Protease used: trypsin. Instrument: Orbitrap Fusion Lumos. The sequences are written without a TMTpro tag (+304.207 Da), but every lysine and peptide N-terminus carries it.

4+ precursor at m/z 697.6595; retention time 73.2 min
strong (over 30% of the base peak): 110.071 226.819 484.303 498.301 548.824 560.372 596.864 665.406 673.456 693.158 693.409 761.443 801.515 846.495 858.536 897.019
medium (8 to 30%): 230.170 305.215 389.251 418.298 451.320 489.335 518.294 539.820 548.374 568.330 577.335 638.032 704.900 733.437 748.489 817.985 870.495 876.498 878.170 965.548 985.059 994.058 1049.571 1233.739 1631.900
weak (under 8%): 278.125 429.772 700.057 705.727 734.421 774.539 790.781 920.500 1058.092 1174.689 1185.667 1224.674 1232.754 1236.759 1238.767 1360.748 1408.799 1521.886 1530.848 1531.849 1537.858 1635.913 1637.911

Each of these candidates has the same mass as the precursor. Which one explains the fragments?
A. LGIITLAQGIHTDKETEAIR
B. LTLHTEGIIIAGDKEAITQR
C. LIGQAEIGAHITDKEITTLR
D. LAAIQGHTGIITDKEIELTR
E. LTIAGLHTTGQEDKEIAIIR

LAAIQGHTGIITDKEIELTR, labeled D.

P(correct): 99%
Annotation:
* 897.019 = y13^2+
* 560.372 = b3
* 846.495 = y12^2+
* 693.409 = precursor-17^4+
* 858.536 = b6
* 673.456 = b4
* 693.158 = precursor-18^4+
* 761.443 = y10^2+
* 110.071 = immonium H
* 801.515 = b5
* 548.824 = b8^2+
* 596.864 = y7^2+
* 498.301 = b7^2+
* 489.335 = b2
* 704.900 = y9^2+
* 994.058 = y15^2+
* 577.335 = b9^2+
* 418.298 = b1
* 568.330 = b9-18^2+
* 817.985 = y11^2+
* 965.548 = y14^2+
* 539.820 = b8-18^2+
* 389.251 = y3
* 1049.571 = y16-17^2+
* 985.059 = y15-18^2+
* 518.294 = y4
* 305.215 = whole tag
* 1408.799 = y9
* 1185.667 = y19^2+
* 1521.886 = y10
* 705.727 = y16^3+
* 790.781 = y19^3+
* 1058.092 = y16^2+